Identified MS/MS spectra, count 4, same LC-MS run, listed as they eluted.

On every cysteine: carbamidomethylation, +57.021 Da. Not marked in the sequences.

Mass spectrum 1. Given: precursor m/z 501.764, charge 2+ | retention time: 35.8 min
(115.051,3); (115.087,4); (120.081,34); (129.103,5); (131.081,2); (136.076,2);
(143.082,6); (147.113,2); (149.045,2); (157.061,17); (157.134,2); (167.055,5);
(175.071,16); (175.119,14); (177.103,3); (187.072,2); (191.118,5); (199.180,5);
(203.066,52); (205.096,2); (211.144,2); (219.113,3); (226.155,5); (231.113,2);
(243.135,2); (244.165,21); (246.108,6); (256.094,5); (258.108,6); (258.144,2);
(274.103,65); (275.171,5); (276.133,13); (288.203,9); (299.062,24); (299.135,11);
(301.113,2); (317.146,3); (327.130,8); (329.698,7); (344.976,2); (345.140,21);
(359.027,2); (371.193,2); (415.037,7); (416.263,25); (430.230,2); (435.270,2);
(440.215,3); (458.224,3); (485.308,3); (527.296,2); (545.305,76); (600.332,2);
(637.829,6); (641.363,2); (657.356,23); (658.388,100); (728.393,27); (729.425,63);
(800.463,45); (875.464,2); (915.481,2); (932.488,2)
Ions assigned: 175.119 -> y1 +R, 288.203 -> y2 +L, 416.263 -> y3 +Q, 545.305 -> y4 +Q[+0.9840], 658.388 -> y5 +L, 329.698 -> y5²⁺, 729.425 -> y6 +A, 800.463 -> y7 +A, 915.481 -> y8 +D, 203.066 -> b2 +SD, 274.103 -> b3 +A, 345.140 -> b4 +A, 458.224 -> b5 +L, 527.296 -> y4-H2O, 641.363 -> y5-NH3, 256.094 -> b3-H2O, 327.130 -> b4-H2O, 440.215 -> b5-H2O, 175.071 -> a2, 246.108 -> a3, 317.146 -> a4, 430.230 -> a5, 115.087 -> int AA-CO, 143.082 -> int AA, 187.072 -> int DA, 243.135 -> int LQ[+0.9840], 258.108 -> int Q[+0.9840]Q, 371.193 -> int LQ[+0.9840]Q
Likeliest peptide: SDAALQ[+0.9840]QLR
Probability correct: 0.98
Share of listed intensity explained: 68%; From protein: Fanconi anemia group G protein (FANCG, O15287); Organism: Homo sapiens

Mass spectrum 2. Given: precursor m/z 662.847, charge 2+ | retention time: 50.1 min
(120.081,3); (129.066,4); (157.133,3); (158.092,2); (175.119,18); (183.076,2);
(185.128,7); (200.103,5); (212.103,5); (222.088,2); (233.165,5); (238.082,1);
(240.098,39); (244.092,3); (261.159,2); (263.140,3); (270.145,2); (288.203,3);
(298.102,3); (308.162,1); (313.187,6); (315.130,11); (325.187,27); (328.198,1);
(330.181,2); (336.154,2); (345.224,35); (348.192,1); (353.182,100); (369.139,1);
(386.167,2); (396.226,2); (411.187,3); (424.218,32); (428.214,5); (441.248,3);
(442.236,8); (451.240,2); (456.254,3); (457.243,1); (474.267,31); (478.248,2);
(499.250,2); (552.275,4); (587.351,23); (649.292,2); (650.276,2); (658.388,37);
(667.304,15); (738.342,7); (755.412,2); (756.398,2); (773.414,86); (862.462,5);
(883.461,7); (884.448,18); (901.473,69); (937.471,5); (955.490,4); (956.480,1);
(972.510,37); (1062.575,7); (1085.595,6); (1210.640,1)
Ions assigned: 175.119 -> y1 +R, 288.203 -> y2 +L, 345.224 -> y3 +G, 474.267 -> y4 +E, 587.351 -> y5 +L, 658.388 -> y6 +A, 773.414 -> y7 +D, 901.473 -> y8 +Q, 451.240 -> y8²⁺, 972.510 -> y9 +A, 1085.595 -> y10 +L, 240.098 -> b2 +[-17.0265]-QQ, 353.182 -> b3 +L, 424.218 -> b4 +A, 552.275 -> b5 +Q, 667.304 -> b6 +D, 738.342 -> b7 +A, 158.092 -> y1-NH3, 328.198 -> y3-NH3, 456.254 -> y4-H2O, 457.243 -> y4-NH3, 883.461 -> y8-H2O, 884.448 -> y8-NH3, 442.236 -> y8-H2O²⁺, 955.490 -> y9-NH3, 478.248 -> y9-NH3²⁺, 222.088 -> b2-H2O, 336.154 -> b3-NH3, 649.292 -> b6-H2O, 650.276 -> b6-NH3, 212.103 -> a2, 325.187 -> a3, 396.226 -> a4, 157.133 -> int LA-CO, 185.128 -> int LA, 200.103 -> int AQ, 244.092 -> int QD, 313.187 -> int QLA, 315.130 -> int AQD, 386.167 -> int AQDA, 428.214 -> int LAQD, 441.248 -> int QLAQ
Likeliest peptide: [-17.0265]-QQLAQDALEGLR
Probability correct: 0.99
Share of listed intensity explained: 92%; From protein: Fanconi anemia group G protein (FANCG, O15287); Organism: Homo sapiens

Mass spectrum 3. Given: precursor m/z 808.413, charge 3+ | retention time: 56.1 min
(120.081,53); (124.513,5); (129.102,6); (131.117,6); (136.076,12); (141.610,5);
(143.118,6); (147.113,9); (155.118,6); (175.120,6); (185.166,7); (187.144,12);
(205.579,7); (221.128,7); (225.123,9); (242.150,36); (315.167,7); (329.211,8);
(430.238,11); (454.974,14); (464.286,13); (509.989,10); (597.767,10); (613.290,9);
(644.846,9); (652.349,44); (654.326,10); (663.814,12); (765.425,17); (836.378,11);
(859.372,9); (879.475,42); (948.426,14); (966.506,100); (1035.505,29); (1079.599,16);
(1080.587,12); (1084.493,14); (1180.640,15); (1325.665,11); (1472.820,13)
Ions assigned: 147.113 -> y1 +K, 464.286 -> y4 +FGI, 652.349 -> y6 +GM, 765.425 -> y7 +L, 879.475 -> y8 +N, 966.506 -> y9 +S, 1079.599 -> y10 +I, 1180.640 -> y11 +T, 242.150 -> b2 +LQ, 129.102 -> y1-H2O, 225.123 -> b2-NH3, 613.290 -> b11-NH3²⁺, 663.814 -> b12-NH3²⁺, 315.167 -> int ISN, 120.081 -> immonium F
Likeliest peptide: LQPHEFQGGTFTISNLGMFGIK selected as M+1
Probability correct: 0.90
Share of listed intensity explained: 59%; From protein: Dihydrolipoyllysine-residue acetyltransferase component of pyruvate dehydrogenase complex, mitochondrial (DLAT, P10515); Organism: Homo sapiens

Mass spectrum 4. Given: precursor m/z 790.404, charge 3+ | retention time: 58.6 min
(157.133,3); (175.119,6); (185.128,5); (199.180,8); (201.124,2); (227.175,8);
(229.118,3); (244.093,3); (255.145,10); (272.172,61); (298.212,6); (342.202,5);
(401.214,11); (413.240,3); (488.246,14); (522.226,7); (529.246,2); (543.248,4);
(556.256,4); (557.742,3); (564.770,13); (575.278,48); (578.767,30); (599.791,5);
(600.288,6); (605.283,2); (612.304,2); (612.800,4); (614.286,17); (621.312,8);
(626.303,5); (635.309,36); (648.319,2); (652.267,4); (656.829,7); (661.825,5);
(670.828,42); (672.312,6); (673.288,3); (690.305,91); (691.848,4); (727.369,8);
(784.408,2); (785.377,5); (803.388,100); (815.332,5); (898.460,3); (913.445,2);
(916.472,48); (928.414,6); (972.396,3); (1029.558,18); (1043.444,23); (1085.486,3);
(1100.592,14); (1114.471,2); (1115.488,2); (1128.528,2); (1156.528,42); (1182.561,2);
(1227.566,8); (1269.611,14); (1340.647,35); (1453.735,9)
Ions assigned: 175.119 -> y1 +R, 272.172 -> y2 +P, 401.214 -> y3 +E, 488.246 -> y4 +S, 575.278 -> y5 +S, 690.305 -> y6 +D, 803.388 -> y7 +L, 916.472 -> y8 +L, 1029.558 -> y9 +L, 1100.592 -> y10 +A, 244.093 -> b3 +AGD, 652.267 -> b7, 815.332 -> b8 +Y, 928.414 -> b9 +L, 1043.444 -> b10 +D, 522.226 -> b10²⁺, 1156.528 -> b11 +L, 578.767 -> b11²⁺, 1269.611 -> b12 +L, 635.309 -> b12²⁺, 1340.647 -> b13 +A, 670.828 -> b13²⁺, 1453.735 -> b14 +L, 727.369 -> b14²⁺, 255.145 -> y2-NH3, 785.377 -> y7-H2O, 898.460 -> y8-H2O, 626.303 -> b12-H2O²⁺, 661.825 -> b13-H2O²⁺, 1128.528 -> a11, 784.408 -> precursor-H2O³⁺, 157.133 -> int LA-CO, 185.128 -> int LA, 199.180 -> int LL-CO, 201.124 -> int LD-CO, 227.175 -> int LL, 229.118 -> int LD, 298.212 -> int LLA, 342.202 -> int LDL, 413.240 -> int DLLA
Likeliest peptide: AGDAAEHYLDLLALLLDSSEPR
Probability correct: 0.99
Share of listed intensity explained: 87%; From protein: Fanconi anemia group G protein (FANCG, O15287); Organism: Homo sapiens

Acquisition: The biological source of the sample is Homo sapiens. The proteins were cleaved with trypsin. The peptide ions were fragmented by HCD.